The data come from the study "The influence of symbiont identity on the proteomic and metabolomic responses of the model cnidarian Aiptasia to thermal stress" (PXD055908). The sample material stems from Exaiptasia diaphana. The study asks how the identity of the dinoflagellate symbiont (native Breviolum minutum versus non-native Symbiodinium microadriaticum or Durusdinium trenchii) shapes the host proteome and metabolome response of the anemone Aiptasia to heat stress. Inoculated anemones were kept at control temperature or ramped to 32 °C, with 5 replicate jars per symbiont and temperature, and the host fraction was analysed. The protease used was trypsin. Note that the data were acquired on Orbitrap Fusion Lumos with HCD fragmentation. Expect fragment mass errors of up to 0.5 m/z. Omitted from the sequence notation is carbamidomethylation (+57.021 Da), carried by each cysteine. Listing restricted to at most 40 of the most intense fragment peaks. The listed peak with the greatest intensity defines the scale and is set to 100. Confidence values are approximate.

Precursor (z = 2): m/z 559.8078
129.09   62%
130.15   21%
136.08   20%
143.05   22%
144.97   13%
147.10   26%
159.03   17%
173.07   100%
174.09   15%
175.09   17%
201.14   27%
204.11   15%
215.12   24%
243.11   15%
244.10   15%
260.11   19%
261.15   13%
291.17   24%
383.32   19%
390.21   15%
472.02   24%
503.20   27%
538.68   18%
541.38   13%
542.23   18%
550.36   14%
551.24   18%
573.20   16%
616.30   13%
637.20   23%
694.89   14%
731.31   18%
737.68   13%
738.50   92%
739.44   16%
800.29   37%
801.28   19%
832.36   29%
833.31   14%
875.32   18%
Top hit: TGQTDILVSGK
P(correct): 99%
Elemental formula: C47H83N13O18; Calculated mass: 1117.5979 Da; Bond coverage: 7 of 10; Taxon: Exaiptasia diaphana; Order taken from the database: T1-G2, D5-L7
Ion assignments: y1-H2O = 129.09 | y8 = 832.36 | b5 or y5 = 503.20 | y1 = 147.10 | y3 = 291.17 | y7 = 731.31 | b2 = 159.03 | y4 = 390.21 | y2 = 204.11 | y8 M+1 = 833.31 | b6 or y6 = 616.30